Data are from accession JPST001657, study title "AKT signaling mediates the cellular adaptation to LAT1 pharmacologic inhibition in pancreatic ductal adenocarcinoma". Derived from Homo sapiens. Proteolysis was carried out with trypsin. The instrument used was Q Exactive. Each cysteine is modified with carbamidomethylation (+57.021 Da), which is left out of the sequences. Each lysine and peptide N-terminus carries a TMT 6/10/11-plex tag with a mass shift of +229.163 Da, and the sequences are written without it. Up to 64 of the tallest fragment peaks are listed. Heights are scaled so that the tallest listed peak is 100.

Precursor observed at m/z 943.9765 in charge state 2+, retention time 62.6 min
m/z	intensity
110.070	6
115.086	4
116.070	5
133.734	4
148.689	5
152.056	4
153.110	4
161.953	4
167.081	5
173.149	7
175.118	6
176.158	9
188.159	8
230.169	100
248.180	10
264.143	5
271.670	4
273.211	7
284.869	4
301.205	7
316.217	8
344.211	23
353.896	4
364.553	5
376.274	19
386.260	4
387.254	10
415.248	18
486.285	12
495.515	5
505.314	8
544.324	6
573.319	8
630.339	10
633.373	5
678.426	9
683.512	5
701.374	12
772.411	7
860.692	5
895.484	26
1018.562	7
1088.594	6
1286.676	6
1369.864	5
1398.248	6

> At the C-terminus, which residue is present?
Lysine (K).

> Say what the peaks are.
376.274 y1 +K, 505.314 y2 +E, 633.373 y4 +GA, 344.211 b1 +N, 415.248 b2 +A, 486.285 b3 +A, 573.319 b4 +S, 630.339 b5 +G, 701.374 b6 +A, 772.411 b7 +A, 1088.594 y9-H3PO4, 316.217 a1, 387.254 a2, 230.169 whole tag

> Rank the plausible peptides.
NAASGAAMS[Phospho]LAGAEK (0.99)